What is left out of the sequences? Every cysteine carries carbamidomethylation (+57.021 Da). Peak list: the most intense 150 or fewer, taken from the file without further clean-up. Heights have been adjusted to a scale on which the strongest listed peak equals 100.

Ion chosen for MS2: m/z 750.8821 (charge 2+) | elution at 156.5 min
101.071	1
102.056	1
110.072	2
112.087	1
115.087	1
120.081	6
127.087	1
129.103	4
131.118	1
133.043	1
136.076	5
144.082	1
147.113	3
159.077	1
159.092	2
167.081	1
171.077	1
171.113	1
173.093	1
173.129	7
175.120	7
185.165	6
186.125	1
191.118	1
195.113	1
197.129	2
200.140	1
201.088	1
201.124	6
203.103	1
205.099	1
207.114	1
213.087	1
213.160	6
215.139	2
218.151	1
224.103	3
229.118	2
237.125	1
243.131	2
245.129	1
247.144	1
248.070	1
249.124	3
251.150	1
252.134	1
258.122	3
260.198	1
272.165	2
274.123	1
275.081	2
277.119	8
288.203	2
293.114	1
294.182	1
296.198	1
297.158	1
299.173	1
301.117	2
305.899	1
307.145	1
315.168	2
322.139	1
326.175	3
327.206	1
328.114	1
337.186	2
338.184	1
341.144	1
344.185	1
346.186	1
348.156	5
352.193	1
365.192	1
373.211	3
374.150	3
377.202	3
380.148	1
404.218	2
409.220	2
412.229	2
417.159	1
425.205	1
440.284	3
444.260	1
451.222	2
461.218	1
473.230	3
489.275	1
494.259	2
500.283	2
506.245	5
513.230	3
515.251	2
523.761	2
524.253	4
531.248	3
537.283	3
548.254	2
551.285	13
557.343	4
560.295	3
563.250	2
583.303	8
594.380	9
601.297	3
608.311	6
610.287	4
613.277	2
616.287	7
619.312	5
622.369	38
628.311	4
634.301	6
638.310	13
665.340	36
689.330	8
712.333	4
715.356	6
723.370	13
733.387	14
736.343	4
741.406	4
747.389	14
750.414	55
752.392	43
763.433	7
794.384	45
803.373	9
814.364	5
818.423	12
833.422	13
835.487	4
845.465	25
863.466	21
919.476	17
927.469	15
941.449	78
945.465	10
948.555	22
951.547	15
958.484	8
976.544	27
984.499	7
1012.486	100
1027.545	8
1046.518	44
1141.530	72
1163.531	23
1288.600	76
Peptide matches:
  LVFEAFEGAQAYR (prob. 99%)
Calculated monoisotopic mass: 1499.7409 Da; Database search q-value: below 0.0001
Peak identities: 1012.486 -> y(9) | 941.449 -> y(8) | 1288.600 -> y(11) | 1141.530 -> y(10) | 794.384 -> y(7) | 665.340 -> y(6) | 277.119 -> int FE | 175.120 -> y(1) | 185.165 -> a(2) | 120.081 -> Imm-F | 608.311 -> y(5) | 213.160 -> b(2) | 348.156 -> int FEA | 136.076 -> Imm-Y | 537.283 -> y(4) | 249.124 -> int FE-CO | 409.220 -> y(3) | 489.275 -> b(4) | 247.144 -> int VF | 338.184 -> y(2) | 201.088 -> int EA | 102.056 -> Imm-E | 101.071 -> Imm-Q | 173.093 -> int EA-CO | 112.087 -> Imm-R-NH3
Probable co-eluting peptide: RAPSPLPGSILDETALQETEK, charge 3, m/z 751.40; its peaks: 147.113 -> y(1) | 377.202 -> y(3) | 412.229 -> b(4) | 506.245 -> y(4) | 622.369 -> b(6) | 634.301 -> y(5) | 747.389 -> y(6) | 818.423 -> y(7) | 919.476 -> y(8)

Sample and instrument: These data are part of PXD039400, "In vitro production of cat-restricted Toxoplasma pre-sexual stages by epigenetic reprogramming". Species in the dataset: Homo sapiens and Toxoplasma gondii RH. Infected human fibroblasts were lysed in cell lysis buffer. Proteins were stacked on a NuPAGE gel and digested in-gel with trypsin. NanoLC-MS/MS used a 200 cm µPAC column, a 360-min gradient and a Q Exactive HF. Conditions of this sample: strain: RH AP2XII-1 mAID / AP2XI-2 mAID; material: infected human foreskin fibroblast cells; genotype: AP2XII-1 and AP2XI-2 conditional double knockdown (auxin-inducible degron); treatment: indole-3-acetic acid (AP2 depletion); time: 48 h; medium: DMEM with 10% fetal bovine serum. Proteolytic enzyme: trypsin. The instrument was Q Exactive HF.